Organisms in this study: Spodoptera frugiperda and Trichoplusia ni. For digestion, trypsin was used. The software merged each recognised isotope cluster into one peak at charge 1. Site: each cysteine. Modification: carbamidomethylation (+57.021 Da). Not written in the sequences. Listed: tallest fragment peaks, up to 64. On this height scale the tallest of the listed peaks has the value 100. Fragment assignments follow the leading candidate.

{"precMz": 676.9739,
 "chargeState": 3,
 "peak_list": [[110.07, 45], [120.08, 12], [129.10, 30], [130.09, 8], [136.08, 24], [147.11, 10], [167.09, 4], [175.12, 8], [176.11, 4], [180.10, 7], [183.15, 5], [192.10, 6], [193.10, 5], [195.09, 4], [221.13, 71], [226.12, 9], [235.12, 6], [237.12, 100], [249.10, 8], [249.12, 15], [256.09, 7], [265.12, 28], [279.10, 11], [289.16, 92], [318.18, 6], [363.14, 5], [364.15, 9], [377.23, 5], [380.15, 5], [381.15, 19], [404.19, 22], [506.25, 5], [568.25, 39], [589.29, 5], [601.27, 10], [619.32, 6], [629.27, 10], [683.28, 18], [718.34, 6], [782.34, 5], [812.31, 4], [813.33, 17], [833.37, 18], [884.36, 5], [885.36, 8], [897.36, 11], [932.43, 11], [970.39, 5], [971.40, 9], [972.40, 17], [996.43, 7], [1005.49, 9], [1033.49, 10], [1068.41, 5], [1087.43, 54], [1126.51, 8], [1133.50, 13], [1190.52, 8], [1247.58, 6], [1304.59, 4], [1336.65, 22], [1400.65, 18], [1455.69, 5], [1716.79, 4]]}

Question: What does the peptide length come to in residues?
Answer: Number of residues: 18.

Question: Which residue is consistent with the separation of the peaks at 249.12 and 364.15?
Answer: The gap equals 115.03 and corresponds to aspartate (D), which has a residue mass of 115.03.

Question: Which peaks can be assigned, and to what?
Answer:
* 110.07 = imm H
* 120.08 = imm F
* 129.10 = y1-H2O
* 130.09 = y1-NH3
* 147.11 = y1
* 221.13 = a2
* 249.12 = b2
* 318.18 = y3
* 364.15 = b3
* 506.25 = y5
* 589.29 = y6-CH4SO
* 601.27 = a5
* 619.32 = PLGHVD internal
* 629.27 = b5
* 718.34 = y7-CH4SO
* 782.34 = y7
* 833.37 = y8-CH4SO
* 897.36 = y8
* 932.43 = y9-CH4SO
* 996.43 = y9
* 1005.49 = a9
* 1033.49 = b9
* 1126.51 = y11-CH4SO
* 1133.50 = y10
* 1190.52 = y11
* 1247.58 = b11
* 1336.65 = y13-CH4SO
* 1400.65 = y13
* 1716.79 = y16-CH4SO

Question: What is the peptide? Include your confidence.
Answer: TFDQHPLGHVDEM[Oxidation]TSGNK (secure)

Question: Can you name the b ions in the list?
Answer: b2, b3, b5, b9 and b11.

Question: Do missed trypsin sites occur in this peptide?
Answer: No, none.